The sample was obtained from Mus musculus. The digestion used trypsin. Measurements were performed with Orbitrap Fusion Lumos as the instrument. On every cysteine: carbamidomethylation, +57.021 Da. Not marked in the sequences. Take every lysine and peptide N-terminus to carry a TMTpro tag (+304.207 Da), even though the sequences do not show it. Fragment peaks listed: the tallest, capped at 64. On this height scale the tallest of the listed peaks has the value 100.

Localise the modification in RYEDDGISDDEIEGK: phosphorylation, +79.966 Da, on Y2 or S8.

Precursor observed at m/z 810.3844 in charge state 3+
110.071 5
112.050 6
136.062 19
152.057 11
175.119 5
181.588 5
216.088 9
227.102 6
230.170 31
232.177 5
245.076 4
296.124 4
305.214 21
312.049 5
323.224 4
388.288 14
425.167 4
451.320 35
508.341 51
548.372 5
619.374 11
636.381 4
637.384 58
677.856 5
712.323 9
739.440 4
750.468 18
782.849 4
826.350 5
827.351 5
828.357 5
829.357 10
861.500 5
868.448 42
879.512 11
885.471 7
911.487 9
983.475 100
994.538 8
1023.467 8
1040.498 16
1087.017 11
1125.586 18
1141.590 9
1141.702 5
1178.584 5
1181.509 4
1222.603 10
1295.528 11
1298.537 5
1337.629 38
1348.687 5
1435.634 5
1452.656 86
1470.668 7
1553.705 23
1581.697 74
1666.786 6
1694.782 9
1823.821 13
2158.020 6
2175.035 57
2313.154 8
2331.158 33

b4 at 868.448, b5 at 983.475 and b6 at 1040.498 can be explained by S8 but not by Y2. Assigned site S8: RYEDDGIS(ph)DDEIEGK.

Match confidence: 0.99
Fragment annotation: 983.475 -> b5, 1452.656 -> b10-H3PO4, 1581.697 -> b11-H3PO4, 637.384 -> y3, 508.341 -> y2, 868.448 -> b4, 1337.629 -> b9-H3PO4, 451.320 -> y1, 305.214 -> tag ion, 750.468 -> y4, 1040.498 -> b6, 1823.821 -> b13-H3PO4, 619.374 -> y3-H2O, 879.512 -> y5, 1222.603 -> b8-H3PO4, 1694.782 -> b12-H3PO4, 1023.467 -> b6-NH3, 994.538 -> y6, 861.500 -> y5-H2O, 1348.687 -> y10-H3PO4, 1178.584 -> y8-H3PO4, 245.076 -> internal ED